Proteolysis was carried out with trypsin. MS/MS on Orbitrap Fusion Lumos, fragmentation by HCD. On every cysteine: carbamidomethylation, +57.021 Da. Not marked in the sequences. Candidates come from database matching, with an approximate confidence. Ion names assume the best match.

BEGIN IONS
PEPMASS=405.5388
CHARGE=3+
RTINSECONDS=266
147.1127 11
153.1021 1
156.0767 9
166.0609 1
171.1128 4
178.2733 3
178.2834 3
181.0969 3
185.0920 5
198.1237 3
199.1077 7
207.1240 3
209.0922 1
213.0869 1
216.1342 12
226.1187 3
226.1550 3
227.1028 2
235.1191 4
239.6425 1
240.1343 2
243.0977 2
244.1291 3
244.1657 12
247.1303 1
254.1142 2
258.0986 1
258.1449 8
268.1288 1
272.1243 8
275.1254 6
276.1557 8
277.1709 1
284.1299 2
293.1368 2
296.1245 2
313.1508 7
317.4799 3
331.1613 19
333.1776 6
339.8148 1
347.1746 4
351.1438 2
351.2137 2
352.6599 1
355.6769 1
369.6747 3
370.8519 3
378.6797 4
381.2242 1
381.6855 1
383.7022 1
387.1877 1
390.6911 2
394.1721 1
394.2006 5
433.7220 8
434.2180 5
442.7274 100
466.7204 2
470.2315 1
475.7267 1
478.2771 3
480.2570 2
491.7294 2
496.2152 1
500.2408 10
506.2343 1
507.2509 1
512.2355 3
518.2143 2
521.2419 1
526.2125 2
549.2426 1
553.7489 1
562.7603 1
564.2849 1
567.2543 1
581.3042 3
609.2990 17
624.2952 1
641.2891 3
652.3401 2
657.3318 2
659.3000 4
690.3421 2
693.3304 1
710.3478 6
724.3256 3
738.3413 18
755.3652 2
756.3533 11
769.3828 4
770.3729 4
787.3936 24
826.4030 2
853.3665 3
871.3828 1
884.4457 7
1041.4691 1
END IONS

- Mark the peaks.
  * 147.1127 = y(1) +K
* 276.1557 = y(2) +E
* 690.3421 = y(5) +REE
* 787.3936 = y(6) +P
* 394.2006 = y(6)^2+
* 884.4457 = y(7) +P
* 442.7274 = y(7)^2+
* 500.2408 = y(8)^2+ +D
* 564.2849 = y(9)^2+ +K
* 216.1342 = b(2) +SK
* 331.1613 = b(3) +D
* 470.2315 = b(8)^2+
* 258.1449 = y(2)-H2O
* 387.1877 = y(3)-H2O
* 769.3828 = y(6)-H2O
* 770.3729 = y(6)-NH3
* 433.7220 = y(7)-H2O^2+
* 434.2180 = y(7)-NH3^2+
* 491.7294 = y(8)-NH3^2+
* 198.1237 = b(2)-H2O
* 199.1077 = b(2)-NH3
* 313.1508 = b(3)-H2O
* 507.2509 = b(5)-H2O
* 185.0920 = int(DP-CO)
* 213.0869 = int(DP)
* 244.1291 = int(KD)
* 351.2137 = int(PPR)
* 480.2570 = int(PPRE)
* 609.2990 = int(PPREE)
* 641.2891 = int(PREEE)
* 738.3413 = int(PPREEE)

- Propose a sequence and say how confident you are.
  SKDPPREEEK
Match confidence: 99%
Close rivals: none